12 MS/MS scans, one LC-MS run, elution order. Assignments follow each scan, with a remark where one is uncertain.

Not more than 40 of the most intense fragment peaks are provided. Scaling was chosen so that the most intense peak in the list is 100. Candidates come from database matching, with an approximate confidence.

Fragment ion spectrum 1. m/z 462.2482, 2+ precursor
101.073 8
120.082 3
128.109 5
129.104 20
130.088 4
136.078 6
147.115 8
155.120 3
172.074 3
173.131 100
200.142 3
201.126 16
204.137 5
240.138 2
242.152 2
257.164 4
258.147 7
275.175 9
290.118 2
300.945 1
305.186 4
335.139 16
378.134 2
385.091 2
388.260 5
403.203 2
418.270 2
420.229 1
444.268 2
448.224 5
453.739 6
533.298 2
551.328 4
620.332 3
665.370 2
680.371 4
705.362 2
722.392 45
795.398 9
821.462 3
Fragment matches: 147.12 (y1), 204.14 (y2), 305.19 (y3), 418.27 (y4), 533.30 (y5), 680.37 (y6), 795.40 (y7), 129.10 (y1-H2O), 130.09 (y1-NH3), 201.13 (y4-NH3++), 258.15 (y5-H2O++), 453.74 (p-NH3++), 378.13 (internal DFD), 120.08 (Imm-F)
Best match: KDFDLTGK, 90%
Probably mixed in: TVGNYLQK/2 at m/z 461.76, with 275.18 (y2), 388.26 (y3), 551.33 (y4), 665.37 (y5), 722.39 (y6), 821.46 (y7)

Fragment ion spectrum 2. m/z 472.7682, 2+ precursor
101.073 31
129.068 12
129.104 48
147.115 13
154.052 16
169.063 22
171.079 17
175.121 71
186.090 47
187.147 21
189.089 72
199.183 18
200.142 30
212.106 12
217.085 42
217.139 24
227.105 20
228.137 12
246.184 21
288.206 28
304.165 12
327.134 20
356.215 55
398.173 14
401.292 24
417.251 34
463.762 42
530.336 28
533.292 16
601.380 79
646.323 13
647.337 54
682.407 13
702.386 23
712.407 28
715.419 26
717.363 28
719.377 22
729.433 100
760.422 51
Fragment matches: 175.12 (y1), 304.17 (y2), 417.25 (y3), 530.34 (y4), 601.38 (y5), 715.42 (y6), 212.11 (b2-H2O), 327.13 (b3-NH3), 398.17 (b4-NH3), 101.07 (a1), 463.76 (p-H2O++)
Best match: QTNALLER, 99%

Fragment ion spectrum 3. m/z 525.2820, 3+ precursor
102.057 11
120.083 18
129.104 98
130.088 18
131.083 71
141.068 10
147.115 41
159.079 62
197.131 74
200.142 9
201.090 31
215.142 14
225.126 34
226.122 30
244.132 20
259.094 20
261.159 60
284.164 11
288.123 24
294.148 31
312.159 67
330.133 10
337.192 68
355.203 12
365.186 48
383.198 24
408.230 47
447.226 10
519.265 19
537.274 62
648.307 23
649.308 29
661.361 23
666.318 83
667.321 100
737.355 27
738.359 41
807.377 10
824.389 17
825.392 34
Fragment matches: 147.12 (y1), 447.23 (y4), 661.36 (y6), 201.09 (b2), 130.09 (y1-NH3), 312.16 (b3-NH3), 519.27 (p-H2O+++)
Best match: AEKNEELVTLDGQK, 90%

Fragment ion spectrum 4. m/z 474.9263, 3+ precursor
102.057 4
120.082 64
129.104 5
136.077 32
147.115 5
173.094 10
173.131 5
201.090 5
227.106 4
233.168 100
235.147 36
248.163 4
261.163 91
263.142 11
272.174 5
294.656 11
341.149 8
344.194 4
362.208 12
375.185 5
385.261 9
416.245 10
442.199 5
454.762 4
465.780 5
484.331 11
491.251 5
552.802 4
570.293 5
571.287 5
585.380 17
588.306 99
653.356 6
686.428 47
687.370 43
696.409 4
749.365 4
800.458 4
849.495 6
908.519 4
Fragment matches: 653.36 (y5), 908.52 (y8), 454.76 (y8++), 201.09 (b2), 173.09 (a2)
Best match: AENSLAALHNLNR, 90%

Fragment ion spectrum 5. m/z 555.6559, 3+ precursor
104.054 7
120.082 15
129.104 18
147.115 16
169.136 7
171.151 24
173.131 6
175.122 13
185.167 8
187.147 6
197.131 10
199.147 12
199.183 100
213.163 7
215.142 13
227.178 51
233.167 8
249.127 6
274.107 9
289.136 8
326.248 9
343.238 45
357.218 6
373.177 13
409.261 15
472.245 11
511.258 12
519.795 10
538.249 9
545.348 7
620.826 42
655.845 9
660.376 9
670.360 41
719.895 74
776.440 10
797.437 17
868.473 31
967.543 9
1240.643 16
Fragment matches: 147.12 (y1), 545.35 (y4), 660.38 (y5), 797.44 (y6), 868.47 (y7), 967.54 (y8), 519.80 (y9++), 1240.64 (y11), 620.83 (y11++), 670.36 (y12++), 719.90 (y13++), 776.44 (y14++), 227.18 (b2), 326.25 (b3), 129.10 (y1-H2O), 199.18 (a2), 171.15 (internal VV-CO), 185.17 (internal IV-CO), 199.15 (internal VV), 213.16 (internal IV), 274.11 (internal SDA), 373.18 (internal VSDA)
Best match: IIVVSDAVAHDELRK, 99%

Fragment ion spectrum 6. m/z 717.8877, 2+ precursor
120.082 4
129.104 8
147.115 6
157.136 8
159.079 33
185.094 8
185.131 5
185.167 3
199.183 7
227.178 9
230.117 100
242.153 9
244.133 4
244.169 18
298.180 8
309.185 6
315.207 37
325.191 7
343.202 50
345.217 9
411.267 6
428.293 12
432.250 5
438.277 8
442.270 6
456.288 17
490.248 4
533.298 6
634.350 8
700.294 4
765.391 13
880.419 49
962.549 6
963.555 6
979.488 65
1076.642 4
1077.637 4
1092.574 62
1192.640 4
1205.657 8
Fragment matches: 147.12 (y1), 244.17 (y2), 345.22 (y3), 432.25 (y4), 533.30 (y5), 634.35 (y6), 765.39 (y7), 880.42 (y8), 979.49 (y9), 490.25 (y9++), 1092.57 (y10), 1205.66 (y11), 159.08 (b2), 230.12 (b3), 343.20 (b4), 456.29 (b5), 129.10 (y1-H2O), 325.19 (b4-H2O), 438.28 (b5-H2O), 315.21 (a4), 428.29 (a5), 157.14 (internal AI-CO), 185.13 (internal AI), 199.18 (internal IL-CO), 227.18 (internal IL), 242.15 (internal GAI)
Best match: TGAILVDMTTSTPK, 99%

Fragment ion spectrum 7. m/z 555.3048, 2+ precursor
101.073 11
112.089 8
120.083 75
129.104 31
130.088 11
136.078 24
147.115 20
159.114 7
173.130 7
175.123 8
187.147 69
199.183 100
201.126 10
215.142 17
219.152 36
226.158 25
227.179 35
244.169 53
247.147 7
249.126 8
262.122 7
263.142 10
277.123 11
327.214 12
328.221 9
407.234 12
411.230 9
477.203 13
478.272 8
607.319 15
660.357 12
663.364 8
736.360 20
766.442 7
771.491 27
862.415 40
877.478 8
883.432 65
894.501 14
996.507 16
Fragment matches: 147.12 (y1), 244.17 (y2), 407.23 (y3), 478.27 (y4), 607.32 (y5), 736.36 (y6), 883.43 (y7), 227.18 (b2), 129.10 (y1-H2O), 130.09 (y1-NH3), 226.16 (y2-H2O), 199.18 (a2), 249.13 (internal FE-CO), 277.12 (internal FE), 477.20 (internal FEEA), 120.08 (Imm-F), 136.08 (Imm-Y)
Best match: LLFEEAYPK, 99%

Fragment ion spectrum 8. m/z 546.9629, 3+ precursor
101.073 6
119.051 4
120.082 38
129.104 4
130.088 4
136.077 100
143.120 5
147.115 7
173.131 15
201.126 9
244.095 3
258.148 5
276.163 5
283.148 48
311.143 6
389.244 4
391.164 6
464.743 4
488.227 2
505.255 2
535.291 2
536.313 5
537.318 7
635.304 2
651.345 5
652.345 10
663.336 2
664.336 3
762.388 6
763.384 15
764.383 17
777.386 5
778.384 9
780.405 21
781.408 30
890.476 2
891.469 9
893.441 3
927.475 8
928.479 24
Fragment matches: 147.12 (y1), 129.10 (y1-H2O), 130.09 (y1-NH3), 652.35 (y11-H2O++), 143.12 (a2), 391.16 (internal FEN), 120.08 (Imm-F), 136.08 (Imm-Y)
Best match: GIFENPYAFEVKPK, 60%; or something else, 40%

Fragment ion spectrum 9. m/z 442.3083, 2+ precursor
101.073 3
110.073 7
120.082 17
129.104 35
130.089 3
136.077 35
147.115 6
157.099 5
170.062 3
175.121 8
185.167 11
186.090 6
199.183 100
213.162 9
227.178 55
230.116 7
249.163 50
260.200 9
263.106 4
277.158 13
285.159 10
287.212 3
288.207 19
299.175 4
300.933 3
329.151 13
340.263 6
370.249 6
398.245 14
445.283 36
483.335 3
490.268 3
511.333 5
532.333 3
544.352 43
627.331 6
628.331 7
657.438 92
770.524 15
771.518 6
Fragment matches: 147.12 (y1), 260.20 (y2), 445.28 (y4), 544.35 (y5), 657.44 (y6), 770.52 (y7), 227.18 (b2), 340.26 (b3), 129.10 (y1-H2O), 130.09 (y1-NH3), 370.25 (y3-H2O), 199.18 (a2), 157.10 (internal VG), 185.17 (internal LV-CO), 186.09 (internal GQ), 213.16 (internal LV), 285.16 (internal VGQ), 299.18 (internal GQI), 398.25 (internal LVGQ), 101.07 (Imm-Q)
Best match: LLLVGQIK, 99%

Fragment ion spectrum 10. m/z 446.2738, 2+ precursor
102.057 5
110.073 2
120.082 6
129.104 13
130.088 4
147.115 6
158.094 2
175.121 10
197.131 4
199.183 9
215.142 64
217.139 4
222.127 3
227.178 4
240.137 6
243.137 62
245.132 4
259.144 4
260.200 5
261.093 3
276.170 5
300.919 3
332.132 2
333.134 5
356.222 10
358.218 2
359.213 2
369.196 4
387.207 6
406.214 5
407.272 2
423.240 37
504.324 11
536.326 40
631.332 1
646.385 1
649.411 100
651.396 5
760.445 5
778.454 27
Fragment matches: 175.12 (y1), 276.17 (y2), 423.24 (y3), 536.33 (y4), 649.41 (y5), 778.45 (y6), 243.14 (b2), 356.22 (b3), 158.09 (y1-NH3), 259.14 (y2-NH3), 406.21 (y3-NH3), 760.45 (y6-H2O), 215.14 (a2), 199.18 (internal LI-CO), 227.18 (internal LI), 102.06 (Imm-E), 120.08 (Imm-F)
Best match: LELIFTR, 99%

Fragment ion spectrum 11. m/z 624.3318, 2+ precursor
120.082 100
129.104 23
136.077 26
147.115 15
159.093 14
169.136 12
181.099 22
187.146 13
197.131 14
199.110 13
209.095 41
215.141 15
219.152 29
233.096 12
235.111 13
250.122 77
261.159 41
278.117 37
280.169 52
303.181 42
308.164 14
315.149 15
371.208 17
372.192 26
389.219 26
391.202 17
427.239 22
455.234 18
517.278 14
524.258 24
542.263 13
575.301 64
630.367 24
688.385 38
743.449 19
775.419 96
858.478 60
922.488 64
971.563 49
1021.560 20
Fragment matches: 147.12 (y1), 261.16 (y2), 389.22 (y3), 575.30 (y4), 688.39 (y5), 775.42 (y6), 922.49 (y7), 1021.56 (y8), 129.10 (y1-H2O), 371.21 (y3-H2O), 372.19 (y3-NH3), 209.10 (b2-H2O), 308.16 (b3-H2O), 455.23 (b4-H2O), 542.26 (b5-H2O), 199.11 (a2), 169.14 (internal PV-CO), 197.13 (internal PV), 235.11 (internal FS), 315.15 (internal WQ), 120.08 (Imm-F), 159.09 (Imm-W)
Best match: EPVFSLWQNK, 99%

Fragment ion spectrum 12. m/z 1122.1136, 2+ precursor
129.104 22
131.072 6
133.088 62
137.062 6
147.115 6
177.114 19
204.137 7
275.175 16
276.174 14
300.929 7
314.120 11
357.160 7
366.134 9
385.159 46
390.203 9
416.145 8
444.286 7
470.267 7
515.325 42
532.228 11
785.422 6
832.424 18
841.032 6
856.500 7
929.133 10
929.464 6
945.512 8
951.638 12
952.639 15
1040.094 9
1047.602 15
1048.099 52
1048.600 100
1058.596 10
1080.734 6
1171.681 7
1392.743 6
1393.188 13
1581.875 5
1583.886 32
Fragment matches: 147.12 (y1), 204.14 (y2), 275.18 (y3), 390.20 (y4), 832.42 (y10), 945.51 (y11), 1058.60 (y12), 1171.68 (y13), 1583.89 (y17), 856.50 (y18++), 314.12 (b3), 385.16 (b4), 532.23 (b5), 129.10 (y1-H2O)
Best match: [Gln->pyro-Glu]-QMAAFKPDTVILLGGGSALDAGK, 90%

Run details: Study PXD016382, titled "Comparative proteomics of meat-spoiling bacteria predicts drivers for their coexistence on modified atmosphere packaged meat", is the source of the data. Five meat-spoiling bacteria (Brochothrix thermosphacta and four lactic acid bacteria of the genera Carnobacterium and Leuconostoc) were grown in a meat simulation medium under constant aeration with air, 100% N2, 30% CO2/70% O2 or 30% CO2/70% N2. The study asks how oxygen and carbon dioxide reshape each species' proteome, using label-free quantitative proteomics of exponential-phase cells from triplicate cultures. Recorded for this sample: material: bacterial cells; medium: meat simulation medium; time: exponential growth phase. Enzyme used for proteolysis: trypsin. Run on Q Exactive HF-X, fragmented with HCD.